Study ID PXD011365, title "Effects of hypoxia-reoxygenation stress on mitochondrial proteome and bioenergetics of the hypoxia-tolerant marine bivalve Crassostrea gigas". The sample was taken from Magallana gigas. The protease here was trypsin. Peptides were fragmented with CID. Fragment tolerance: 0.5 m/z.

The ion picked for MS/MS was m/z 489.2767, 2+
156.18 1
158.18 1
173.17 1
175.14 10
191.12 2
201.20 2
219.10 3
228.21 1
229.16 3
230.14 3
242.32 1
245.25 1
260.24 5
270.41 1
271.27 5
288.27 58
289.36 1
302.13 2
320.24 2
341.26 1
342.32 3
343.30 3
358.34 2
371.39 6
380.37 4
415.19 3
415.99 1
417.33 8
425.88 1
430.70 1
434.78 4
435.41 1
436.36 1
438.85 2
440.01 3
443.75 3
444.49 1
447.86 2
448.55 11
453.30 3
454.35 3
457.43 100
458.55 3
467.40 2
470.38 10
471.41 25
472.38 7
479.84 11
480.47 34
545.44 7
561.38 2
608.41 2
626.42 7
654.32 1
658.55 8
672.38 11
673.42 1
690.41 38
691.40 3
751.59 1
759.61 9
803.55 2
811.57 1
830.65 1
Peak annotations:
175.14  y1
219.10  b2
271.27  y2-NH3
288.27  y2
320.24  b3
380.37  y6++
415.19  b4-H2O
417.33  y3
480.47  parent-H2O++
545.44  y4
561.38  b5
658.55  y5
672.38  b6-H2O
690.41  b6
691.40  b6 13C
759.61  y6
803.55  b7
Top hit: M[+15.9949]ATLKEIR, 99%
Formula: C41H76N12O13S | Calculated monoisotopic mass: 976.5376 Da | Mass error: +1.3 ppm | Share of listed intensity explained: 45% | Bond coverage: 6 of 7 | Measured neutral mass: 976.539 Da